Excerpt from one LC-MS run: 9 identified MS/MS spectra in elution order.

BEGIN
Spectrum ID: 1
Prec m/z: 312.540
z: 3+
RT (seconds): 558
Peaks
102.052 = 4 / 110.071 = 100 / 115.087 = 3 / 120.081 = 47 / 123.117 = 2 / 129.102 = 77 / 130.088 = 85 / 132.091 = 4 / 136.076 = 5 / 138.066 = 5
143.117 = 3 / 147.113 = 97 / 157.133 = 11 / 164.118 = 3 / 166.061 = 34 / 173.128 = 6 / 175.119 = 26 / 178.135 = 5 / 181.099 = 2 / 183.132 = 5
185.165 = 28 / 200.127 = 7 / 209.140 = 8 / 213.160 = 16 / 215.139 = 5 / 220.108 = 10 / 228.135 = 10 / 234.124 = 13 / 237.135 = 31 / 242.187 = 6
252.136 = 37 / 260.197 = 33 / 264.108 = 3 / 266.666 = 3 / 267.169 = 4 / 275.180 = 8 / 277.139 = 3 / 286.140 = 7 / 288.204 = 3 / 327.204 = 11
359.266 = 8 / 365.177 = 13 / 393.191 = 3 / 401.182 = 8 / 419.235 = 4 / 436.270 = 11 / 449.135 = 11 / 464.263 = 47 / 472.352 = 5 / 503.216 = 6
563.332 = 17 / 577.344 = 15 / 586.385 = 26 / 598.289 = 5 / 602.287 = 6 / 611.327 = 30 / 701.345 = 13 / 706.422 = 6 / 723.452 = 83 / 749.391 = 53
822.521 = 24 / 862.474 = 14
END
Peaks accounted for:
- 147.113: y1
- 260.197: y2
- 359.266: y3
- 472.352: y4
- 723.452: y6
- 822.521: y7
- 213.160: b2
- 464.263: b4
- 577.344: b5
- 129.102: y1-H2O
- 130.088: y1-NH3
- 242.187: y2-H2O
- 706.422: y6-NH3
- 185.165: a2
- 436.270: a4
- 209.140: int VH-CO
- 228.135: int NL
- 237.135: int VH
- 327.204: int NLV
- 110.071: imm(H)
Candidates:
1) IVHNLVLK: 99%
Chemical formula: C44H78N12O10; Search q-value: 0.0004

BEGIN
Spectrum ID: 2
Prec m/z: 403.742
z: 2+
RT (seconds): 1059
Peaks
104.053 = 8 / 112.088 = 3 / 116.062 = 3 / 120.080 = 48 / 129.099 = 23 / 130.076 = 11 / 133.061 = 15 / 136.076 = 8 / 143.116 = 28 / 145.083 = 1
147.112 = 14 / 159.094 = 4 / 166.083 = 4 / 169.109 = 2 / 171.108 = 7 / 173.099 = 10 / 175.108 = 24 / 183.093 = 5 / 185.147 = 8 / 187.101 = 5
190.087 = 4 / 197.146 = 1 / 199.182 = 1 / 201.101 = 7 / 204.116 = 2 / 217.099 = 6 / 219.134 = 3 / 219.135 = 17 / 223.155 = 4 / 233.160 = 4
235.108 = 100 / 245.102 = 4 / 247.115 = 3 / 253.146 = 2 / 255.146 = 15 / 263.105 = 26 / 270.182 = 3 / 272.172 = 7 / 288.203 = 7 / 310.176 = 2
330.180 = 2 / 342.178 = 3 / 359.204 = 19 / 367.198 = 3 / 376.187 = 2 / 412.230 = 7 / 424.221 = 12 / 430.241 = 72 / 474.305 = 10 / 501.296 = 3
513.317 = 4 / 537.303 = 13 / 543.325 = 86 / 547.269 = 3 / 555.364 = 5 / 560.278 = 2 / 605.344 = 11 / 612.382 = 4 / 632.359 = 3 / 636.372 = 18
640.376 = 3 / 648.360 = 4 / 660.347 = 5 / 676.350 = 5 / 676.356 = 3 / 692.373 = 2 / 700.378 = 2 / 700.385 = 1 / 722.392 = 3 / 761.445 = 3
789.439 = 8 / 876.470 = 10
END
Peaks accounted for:
- 147.112: y1
- 310.176: y2
- 367.198: y3
- 424.221: y4
- 537.303: y5
- 636.372: y6
- 270.182: b3
- 143.116: a2
- 136.076: imm(Y)
Candidates:
1) GIVLGGYK: 90%
Chemical formula: C38H63N9O10; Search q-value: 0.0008

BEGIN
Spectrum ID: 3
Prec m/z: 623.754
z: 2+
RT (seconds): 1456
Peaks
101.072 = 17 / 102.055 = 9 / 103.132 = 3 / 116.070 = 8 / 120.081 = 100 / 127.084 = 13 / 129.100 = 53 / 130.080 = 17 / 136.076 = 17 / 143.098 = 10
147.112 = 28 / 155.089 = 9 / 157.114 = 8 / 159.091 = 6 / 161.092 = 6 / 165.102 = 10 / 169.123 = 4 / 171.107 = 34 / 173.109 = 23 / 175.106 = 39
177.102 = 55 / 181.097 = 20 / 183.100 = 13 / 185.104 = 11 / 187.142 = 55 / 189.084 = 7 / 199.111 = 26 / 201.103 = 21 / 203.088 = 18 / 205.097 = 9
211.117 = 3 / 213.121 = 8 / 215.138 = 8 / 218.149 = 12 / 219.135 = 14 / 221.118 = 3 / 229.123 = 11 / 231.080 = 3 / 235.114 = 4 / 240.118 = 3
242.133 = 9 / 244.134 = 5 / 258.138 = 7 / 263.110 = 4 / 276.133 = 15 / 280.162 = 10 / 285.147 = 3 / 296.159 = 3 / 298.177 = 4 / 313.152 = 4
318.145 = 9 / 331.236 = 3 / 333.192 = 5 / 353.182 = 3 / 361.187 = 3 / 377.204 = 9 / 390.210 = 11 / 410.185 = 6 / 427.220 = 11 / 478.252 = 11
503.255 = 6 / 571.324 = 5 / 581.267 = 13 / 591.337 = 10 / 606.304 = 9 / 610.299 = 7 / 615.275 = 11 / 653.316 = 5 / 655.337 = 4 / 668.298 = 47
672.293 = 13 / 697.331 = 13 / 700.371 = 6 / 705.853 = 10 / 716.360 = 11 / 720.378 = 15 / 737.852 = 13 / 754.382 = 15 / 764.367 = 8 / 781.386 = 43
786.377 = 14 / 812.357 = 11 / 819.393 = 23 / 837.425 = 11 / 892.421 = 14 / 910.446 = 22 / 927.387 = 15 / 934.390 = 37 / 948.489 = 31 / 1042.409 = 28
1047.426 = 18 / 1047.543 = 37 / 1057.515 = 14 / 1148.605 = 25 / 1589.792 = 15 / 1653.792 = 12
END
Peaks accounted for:
- 147.112: y1
- 333.192: y2
- 390.210: y3
- 610.299: y5
- 697.331: y6
- 812.357: y7
- 927.387: y8
- 1042.409: y9
- 205.097: b2
- 177.102: a2
- 120.081: imm(F)
- 136.076: imm(Y)
- 159.091: imm(W)
Candidates:
1) GFDDDSGYGWK: 99%
Chemical formula: C56H71N13O20; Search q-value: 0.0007

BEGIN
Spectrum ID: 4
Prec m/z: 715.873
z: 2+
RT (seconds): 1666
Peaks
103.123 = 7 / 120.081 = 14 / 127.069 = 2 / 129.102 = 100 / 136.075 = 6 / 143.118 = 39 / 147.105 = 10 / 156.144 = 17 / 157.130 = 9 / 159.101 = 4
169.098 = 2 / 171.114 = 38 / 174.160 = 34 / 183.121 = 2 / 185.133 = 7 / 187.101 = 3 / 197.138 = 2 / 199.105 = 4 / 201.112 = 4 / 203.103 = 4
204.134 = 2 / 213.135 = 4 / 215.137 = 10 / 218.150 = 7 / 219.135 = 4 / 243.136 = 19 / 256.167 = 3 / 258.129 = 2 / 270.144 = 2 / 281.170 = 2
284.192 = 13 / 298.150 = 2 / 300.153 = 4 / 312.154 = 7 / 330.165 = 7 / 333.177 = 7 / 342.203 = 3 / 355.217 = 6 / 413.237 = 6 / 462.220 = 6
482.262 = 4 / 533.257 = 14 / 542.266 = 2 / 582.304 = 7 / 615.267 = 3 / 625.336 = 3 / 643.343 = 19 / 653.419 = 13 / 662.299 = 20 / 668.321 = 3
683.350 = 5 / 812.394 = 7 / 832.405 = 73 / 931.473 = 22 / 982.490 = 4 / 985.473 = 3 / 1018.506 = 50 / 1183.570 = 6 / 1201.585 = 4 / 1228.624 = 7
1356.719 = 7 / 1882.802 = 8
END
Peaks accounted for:
- 218.150: y2
- 333.177: y3
- 462.220: y4
- 533.257: y5
- 662.299: y6
- 832.405: y8
- 931.473: y9
- 1018.506: y10
- 171.114: b2
- 413.237: b4
- 129.102: y1-H2O
- 482.262: b5-H2O
- 143.118: a2
- 215.137: int LE-CO
- 243.136: int LE
- 300.153: int GIE
- 312.154: int LES-H2O
- 330.165: int LES
- 342.203: int VLE
Candidates:
1) AVLESVGIEAEDAK: 99%
Chemical formula: C61H103N15O24; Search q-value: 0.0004

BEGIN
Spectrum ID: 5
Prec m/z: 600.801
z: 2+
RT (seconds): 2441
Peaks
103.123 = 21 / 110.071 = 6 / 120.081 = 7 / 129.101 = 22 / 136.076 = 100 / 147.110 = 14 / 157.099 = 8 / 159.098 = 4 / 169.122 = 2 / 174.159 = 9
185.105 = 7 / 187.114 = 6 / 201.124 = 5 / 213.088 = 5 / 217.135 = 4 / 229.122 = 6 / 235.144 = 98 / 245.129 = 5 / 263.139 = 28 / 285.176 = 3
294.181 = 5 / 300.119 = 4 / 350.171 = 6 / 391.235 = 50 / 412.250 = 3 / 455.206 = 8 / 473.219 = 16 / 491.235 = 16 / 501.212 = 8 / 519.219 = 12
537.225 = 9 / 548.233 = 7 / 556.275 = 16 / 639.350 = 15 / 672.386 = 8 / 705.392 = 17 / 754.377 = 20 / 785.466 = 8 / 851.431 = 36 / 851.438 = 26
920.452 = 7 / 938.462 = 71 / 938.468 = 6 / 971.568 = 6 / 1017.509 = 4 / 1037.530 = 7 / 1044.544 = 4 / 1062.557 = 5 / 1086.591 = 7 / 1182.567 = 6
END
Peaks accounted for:
- 294.181: y2
- 391.235: y3
- 639.350: y5
- 754.377: y6
- 851.431: y7
- 938.462: y8
- 1037.530: y9
- 263.139: b2
- 350.171: b3
- 129.101: y1-H2O
- 920.452: y8-H2O
- 245.129: b2-H2O
- 235.144: a2
- 213.088: int PD
- 300.119: int SPD
- 120.081: imm(F)
- 136.076: imm(Y)
Candidates:
1) YVSPDFTPFK: 99%
Chemical formula: C59H81N11O16; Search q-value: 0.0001
Likely also present: IDSVIHFAGLK (2+, m/z 600.34): y6 672.386, y7 785.466, y9 971.568, y10 1086.591

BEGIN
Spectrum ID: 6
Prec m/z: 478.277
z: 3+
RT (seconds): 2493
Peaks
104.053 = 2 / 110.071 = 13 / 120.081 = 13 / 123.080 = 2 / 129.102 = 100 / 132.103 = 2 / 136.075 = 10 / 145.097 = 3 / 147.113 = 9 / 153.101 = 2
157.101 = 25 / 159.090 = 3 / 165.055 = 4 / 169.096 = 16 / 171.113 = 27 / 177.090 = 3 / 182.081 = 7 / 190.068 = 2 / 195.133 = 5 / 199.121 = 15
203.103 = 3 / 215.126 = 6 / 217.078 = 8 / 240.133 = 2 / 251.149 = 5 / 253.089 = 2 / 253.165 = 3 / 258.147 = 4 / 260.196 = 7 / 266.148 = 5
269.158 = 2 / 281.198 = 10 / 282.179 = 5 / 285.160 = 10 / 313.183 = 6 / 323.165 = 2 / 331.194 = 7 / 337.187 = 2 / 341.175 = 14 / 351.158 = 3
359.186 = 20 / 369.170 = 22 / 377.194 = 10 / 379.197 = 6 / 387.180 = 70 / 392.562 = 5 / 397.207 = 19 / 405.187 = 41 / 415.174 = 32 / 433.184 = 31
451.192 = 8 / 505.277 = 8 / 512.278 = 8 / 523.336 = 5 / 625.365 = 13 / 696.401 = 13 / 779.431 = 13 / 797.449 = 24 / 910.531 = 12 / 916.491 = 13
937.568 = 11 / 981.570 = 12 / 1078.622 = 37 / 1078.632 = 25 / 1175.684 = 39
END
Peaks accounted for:
- 147.113: y1
- 260.196: y2
- 512.278: y4
- 625.365: y5
- 313.183: y5++
- 696.401: y6
- 797.449: y7
- 910.531: y8
- 981.570: y9
- 1078.622: y10
- 1175.684: y11
- 392.562: y11+++
- 258.147: b3
- 779.431: y7-H2O
- 240.133: b3-H2O
- 337.187: b4-H2O
- 505.277: b6-H2O
- 129.102: a2
- 266.148: int PPA
- 282.179: int PAI
- 110.071: imm(H)
Candidates:
1) GVTPPAITALDHLK: 99%
Chemical formula: C65H109N17O19; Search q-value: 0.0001

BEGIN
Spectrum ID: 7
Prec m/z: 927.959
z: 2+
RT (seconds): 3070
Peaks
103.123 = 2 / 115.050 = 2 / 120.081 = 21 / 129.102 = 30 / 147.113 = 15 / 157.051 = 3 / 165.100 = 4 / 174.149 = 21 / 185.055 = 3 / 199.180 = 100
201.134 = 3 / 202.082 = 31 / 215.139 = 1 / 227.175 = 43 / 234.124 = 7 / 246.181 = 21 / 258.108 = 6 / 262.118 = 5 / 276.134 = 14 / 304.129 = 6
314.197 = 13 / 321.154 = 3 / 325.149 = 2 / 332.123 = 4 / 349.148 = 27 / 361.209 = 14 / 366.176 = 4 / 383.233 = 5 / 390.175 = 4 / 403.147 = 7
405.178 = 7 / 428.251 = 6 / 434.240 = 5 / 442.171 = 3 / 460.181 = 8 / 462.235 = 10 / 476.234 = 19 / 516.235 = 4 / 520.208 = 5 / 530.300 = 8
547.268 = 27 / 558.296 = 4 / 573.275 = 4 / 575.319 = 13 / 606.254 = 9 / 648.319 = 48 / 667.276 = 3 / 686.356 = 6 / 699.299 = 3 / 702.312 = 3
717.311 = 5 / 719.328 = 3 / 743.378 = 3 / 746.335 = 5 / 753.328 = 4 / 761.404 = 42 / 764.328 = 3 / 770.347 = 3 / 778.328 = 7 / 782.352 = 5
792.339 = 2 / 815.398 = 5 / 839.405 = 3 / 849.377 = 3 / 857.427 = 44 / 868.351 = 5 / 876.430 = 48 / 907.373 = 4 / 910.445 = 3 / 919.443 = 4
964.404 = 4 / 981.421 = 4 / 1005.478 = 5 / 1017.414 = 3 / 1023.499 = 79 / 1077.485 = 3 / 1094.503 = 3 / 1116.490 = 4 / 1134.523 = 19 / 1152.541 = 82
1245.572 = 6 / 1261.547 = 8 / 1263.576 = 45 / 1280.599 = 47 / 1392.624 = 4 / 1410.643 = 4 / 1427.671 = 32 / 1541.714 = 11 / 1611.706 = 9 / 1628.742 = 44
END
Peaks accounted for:
- 147.113: y1
- 246.181: y2
- 361.209: y3
- 476.234: y4
- 547.268: y5
- 648.319: y6
- 761.404: y7
- 876.430: y8
- 1023.499: y9
- 1152.541: y10
- 1280.599: y11
- 1427.671: y12
- 1541.714: y13
- 1628.742: y14
- 227.175: b2
- 428.251: b4
- 575.319: b5
- 129.102: y1-H2O
- 1134.523: y10-H2O
- 1263.576: y11-NH3
- 1410.643: y12-NH3
- 1611.706: y14-NH3
- 558.296: b5-NH3
- 686.356: b6-NH3
- 815.398: b7-NH3
- 1077.485: b9-NH3
- 199.180: a2
- 919.443: parent-NH3++
- 202.082: int SN
- 215.139: int LT
- 234.124: int NF-CO
- 258.108: int QE
- 262.118: int NF
- 276.134: int FQ
- 349.148: int SNF
- 390.175: int NFQ
- 403.147: int TADD
- 405.178: int FQE
- 462.235: int ISNF
- 120.081: imm(F)
Candidates:
1) IISNFQEFDLTADDVK: 99%
Chemical formula: C83H127N19O29; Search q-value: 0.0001

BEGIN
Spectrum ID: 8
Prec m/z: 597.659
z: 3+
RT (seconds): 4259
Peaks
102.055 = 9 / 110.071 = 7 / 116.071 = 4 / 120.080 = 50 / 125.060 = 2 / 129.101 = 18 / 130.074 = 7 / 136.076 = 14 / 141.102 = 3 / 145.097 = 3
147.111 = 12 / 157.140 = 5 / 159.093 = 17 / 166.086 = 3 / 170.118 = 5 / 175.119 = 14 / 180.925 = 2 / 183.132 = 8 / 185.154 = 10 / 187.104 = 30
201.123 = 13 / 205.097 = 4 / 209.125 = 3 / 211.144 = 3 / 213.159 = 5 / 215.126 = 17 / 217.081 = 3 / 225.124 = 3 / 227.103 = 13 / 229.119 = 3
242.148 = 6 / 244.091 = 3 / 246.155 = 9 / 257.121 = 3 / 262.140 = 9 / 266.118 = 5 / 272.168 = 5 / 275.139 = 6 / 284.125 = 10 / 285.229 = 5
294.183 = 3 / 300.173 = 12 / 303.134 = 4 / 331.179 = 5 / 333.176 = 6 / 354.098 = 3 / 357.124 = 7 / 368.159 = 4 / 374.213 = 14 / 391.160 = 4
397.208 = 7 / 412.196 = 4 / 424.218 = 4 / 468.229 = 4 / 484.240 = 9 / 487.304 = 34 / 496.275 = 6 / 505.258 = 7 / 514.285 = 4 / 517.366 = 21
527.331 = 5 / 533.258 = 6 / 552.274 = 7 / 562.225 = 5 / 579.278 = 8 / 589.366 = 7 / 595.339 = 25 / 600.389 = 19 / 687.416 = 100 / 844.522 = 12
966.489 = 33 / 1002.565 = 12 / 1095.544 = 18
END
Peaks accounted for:
- 175.119: y1
- 246.155: y2
- 374.213: y3
- 487.304: y4
- 600.389: y5
- 687.416: y6
- 1002.565: y9
- 514.285: b5
- 496.275: b5-H2O
- 244.091: int DAG
- 391.160: int DAGF
- 120.080: imm(F)
Candidates:
1) VSIVDAGFDSISLLQAR: 99%
Chemical formula: C79H131N21O26; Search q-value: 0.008

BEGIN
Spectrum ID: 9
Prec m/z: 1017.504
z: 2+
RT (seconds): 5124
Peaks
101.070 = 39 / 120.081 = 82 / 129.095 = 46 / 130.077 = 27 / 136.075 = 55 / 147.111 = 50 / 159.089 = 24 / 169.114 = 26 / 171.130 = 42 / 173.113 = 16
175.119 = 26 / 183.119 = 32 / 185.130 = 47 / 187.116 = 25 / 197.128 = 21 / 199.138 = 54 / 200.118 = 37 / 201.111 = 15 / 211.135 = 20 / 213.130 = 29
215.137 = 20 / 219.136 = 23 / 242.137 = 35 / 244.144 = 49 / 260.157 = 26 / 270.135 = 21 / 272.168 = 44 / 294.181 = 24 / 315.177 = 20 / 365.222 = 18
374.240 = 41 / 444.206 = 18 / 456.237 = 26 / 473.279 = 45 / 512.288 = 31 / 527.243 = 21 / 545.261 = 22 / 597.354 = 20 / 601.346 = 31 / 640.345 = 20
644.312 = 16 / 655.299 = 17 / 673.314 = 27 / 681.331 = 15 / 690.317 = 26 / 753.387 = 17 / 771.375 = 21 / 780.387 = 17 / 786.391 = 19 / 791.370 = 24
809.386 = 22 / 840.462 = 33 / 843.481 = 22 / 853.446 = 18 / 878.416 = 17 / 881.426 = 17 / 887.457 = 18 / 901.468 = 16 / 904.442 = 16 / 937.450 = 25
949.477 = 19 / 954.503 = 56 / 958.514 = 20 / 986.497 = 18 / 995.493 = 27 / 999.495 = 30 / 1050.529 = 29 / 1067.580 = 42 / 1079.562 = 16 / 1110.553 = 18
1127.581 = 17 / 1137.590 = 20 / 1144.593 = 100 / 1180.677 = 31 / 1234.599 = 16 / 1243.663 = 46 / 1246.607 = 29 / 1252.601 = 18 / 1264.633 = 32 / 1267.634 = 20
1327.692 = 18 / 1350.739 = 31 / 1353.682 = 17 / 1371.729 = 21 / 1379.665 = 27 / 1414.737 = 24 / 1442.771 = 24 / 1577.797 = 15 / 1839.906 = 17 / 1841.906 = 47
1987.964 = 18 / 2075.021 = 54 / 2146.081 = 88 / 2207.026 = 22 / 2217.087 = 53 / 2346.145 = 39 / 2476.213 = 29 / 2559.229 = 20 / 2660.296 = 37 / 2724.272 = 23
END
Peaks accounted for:
- 147.111: y1
- 294.181: y2
- 365.222: y3
- 512.288: y4
- 640.345: y5
- 840.462: y7
- 954.503: y8
- 1067.580: y9
- 1180.677: y10
- 1327.692: y11
- 1414.737: y12
- 1350.739: y12-CH4SO
- 101.070: imm(Q)
- 120.081: imm(F)
Candidates:
1) NATGEFSM[Oxidation]LLNSLQFAFK: 90%
Chemical formula: C92H140N22O28S; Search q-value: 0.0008

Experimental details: Protein cleavage by trypsin.